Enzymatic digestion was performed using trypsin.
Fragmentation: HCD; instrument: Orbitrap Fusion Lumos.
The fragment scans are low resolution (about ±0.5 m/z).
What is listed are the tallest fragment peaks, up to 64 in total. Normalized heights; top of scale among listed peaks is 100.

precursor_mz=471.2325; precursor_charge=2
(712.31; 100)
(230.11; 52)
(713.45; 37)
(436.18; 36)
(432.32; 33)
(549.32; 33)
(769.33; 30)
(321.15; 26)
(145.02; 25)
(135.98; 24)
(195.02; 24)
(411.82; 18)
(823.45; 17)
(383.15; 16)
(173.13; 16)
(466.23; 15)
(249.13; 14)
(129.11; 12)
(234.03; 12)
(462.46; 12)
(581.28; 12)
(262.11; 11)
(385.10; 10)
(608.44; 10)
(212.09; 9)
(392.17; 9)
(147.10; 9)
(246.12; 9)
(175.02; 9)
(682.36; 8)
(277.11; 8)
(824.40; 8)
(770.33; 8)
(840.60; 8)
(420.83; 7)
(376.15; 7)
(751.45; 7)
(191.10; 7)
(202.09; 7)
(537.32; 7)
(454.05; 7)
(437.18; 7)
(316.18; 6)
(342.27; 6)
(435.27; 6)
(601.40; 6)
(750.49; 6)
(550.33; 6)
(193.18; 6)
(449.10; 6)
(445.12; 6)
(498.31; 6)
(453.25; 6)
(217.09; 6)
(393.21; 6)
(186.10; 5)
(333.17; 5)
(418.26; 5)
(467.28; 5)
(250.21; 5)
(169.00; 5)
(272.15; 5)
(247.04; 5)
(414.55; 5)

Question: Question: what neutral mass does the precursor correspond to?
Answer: It is 940.450 Da, since (m/z − 1.00728) × 2 gives that value.

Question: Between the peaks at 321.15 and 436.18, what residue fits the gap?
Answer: Observed difference: 115.03. Matching residue: aspartate (D). Residue mass: 115.03.

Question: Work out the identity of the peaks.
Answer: y6 at 712.31, b2 at 230.11, y6+i at 713.45, y4 at 436.18, y5 at 549.32, y3 at 321.15, Y immonium at 135.98, y7-18(2+) at 411.82, y1-18 at 129.11, y2 at 234.03, prec-18(2+) at 462.46, b2-18 at 212.09, y1 at 147.10, y7(2+) at 420.83, b3-17 at 376.15, a2 at 202.09, y4+i at 437.18, y5+i at 550.33, y2-17 at 217.09, y4-18 at 418.26

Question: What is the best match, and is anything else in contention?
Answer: TQYIDSSK (99%)

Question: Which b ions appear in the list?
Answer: b2.

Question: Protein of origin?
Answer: Sodium channel protein type 7 subunit alpha (Scn7a, B1AYL1), residues 1530 to 1537.